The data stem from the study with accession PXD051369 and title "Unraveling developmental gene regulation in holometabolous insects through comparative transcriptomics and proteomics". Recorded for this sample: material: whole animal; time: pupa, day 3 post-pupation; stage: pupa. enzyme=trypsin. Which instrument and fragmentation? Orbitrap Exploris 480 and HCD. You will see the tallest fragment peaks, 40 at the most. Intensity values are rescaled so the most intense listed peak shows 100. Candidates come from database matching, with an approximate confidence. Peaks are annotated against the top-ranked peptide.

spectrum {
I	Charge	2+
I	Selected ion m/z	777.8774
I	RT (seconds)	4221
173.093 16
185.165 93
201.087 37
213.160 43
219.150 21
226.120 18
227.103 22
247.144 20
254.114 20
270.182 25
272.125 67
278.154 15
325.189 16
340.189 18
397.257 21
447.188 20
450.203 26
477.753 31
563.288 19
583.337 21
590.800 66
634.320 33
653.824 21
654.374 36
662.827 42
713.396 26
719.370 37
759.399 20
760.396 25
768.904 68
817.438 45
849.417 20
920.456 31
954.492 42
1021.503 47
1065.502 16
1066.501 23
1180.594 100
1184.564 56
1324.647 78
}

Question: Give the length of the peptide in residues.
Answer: It has 15 residues.

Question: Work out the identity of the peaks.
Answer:
| m/z | ion |
|---|---|
| 278.15 | y2 |
| 450.20 | y4 |
| 563.29 | y5 |
| 634.32 | y6 |
| 849.42 | y8 |
| 920.46 | y9 |
| 1021.50 | y10 |
| 1184.56 | y11 |
| 201.09 | b2 |
| 272.13 | b3 |
| 254.11 | b3-H2O |
| 173.09 | a2 |

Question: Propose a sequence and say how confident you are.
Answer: EAAVYTANTALGDMK (prob. 99%)

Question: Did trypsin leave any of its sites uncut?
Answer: Missed sites: 0.

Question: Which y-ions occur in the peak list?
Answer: y2, y4, y5, y6, y8, y9, y10 and y11.

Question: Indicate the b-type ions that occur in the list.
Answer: b2 and b3.